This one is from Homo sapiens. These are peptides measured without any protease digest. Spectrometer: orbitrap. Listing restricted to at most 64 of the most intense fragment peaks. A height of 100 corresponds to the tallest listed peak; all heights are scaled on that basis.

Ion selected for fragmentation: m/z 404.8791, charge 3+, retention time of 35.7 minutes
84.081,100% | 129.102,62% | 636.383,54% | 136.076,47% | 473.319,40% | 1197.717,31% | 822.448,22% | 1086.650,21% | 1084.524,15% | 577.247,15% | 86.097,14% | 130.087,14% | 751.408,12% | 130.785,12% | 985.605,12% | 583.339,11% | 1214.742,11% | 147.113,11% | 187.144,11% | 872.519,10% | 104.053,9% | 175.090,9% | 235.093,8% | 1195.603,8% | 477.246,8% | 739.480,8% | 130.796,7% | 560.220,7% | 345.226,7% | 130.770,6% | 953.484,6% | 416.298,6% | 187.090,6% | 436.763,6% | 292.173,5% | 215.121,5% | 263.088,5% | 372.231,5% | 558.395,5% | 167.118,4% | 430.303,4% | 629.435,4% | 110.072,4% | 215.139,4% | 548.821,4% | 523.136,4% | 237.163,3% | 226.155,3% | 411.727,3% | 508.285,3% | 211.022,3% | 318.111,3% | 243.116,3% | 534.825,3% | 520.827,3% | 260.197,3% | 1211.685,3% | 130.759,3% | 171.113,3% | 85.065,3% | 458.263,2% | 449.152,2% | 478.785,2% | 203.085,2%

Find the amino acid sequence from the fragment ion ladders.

The precursor is at m/z 404.8791, its charge is 3+, and its neutral mass is 1211.615 Da.

The y ions, taken from the C-terminus, build up from water plus a proton (19.018):
y1 147.113: +128.095 = K
y3 416.298: +269.185 = possibly L/I + R (order not shown)
y4 473.319: +57.021 = G
y5 636.383: +163.064 = Y
y6 751.408: +115.025 = D
y7 822.448: +71.040 = A
y8 953.484: +131.036 = M
y9 1084.524: +131.040 = M
MH+ - last y ion: 128.10 = K

Sequence with mass gaps: KMMADYG[269.185]K.

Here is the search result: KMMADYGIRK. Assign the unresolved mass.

269.185 = IR (calculated 269.185)
Whole peptide: calculated 1211.615 Da, measured 1211.615.

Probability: 99%
Peak assignments: y1+ (147.113), y3+ (416.298), y4+ (473.319), y4++ (237.163), y5+ (636.383), y6+ (751.408), y7+ (822.448), y7++ (411.727), y8+ (953.484), y8++ (477.246), y9+ (1084.524), b5+ (577.247), y1-H2O+ (129.102), y1-NH3+ (130.087), b2-NH3+ (243.116), b3-H2O++ (187.090), b5-NH3+ (560.220), internal GI (171.113), internal MA-CO (175.090), internal MA (203.085), internal MM-CO (235.093), internal MM (263.088), internal MAD (318.111), internal MMAD (449.152), Imm-K-NH3 (84.081), Imm-L/I (86.097), Imm-M (104.053), Imm-Y (136.076)
Apparently also in the isolation window: KTLDQAKAVLK (3+), giving y2+ (260.197), y4+ (430.303), b4+ (458.263), y5+ (558.395), y6+ (629.435), y8+ (872.519), y9+ (985.605), y10+ (1086.650)